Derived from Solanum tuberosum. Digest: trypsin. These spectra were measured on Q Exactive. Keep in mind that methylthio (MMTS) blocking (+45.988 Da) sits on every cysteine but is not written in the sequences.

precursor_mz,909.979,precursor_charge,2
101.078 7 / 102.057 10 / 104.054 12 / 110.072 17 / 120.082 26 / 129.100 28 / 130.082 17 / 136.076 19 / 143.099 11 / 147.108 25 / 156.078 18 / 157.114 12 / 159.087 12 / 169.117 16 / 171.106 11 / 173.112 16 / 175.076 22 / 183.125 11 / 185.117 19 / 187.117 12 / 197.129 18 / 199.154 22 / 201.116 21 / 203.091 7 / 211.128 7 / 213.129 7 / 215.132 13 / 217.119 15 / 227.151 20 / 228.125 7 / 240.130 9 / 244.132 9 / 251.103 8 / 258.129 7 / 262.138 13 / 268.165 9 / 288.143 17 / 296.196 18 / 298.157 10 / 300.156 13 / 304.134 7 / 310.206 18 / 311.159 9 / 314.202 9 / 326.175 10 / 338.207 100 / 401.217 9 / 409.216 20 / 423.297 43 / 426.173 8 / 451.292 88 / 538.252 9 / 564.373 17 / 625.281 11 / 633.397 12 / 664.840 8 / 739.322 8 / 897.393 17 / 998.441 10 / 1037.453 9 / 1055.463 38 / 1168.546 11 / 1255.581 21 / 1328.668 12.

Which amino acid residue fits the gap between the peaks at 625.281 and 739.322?
Here the gap is 114.041, a match for asparagine (N) with its residue mass of 114.043.

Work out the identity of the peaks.
262.138 y2+ +DK
538.252 y4+ +EF
625.281 y5+ +S
739.322 y6+ +N
897.393 y8+ +GT
998.441 y9+ +T
1055.463 y10+ +G
1168.546 y11+ +L
1255.581 y12+ +S
338.207 b3+ +(pyro)-QLL
451.292 b4+ +L
564.373 b5+ +L
244.132 y2-H2O+
1037.453 y10-H2O+
633.397 b6-H2O+
197.129 a2+
423.297 a4+
120.082 imm. F

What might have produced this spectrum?
(pyro)-QLLLLSLGTGTNSEFDK (very strong)

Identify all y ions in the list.
y2, y4, y5, y6, y8, y9, y10, y11 and y12.

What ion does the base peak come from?
At m/z 338.207 the ion is b3+, which denotes the first 3 residues (QLL), charge 1+.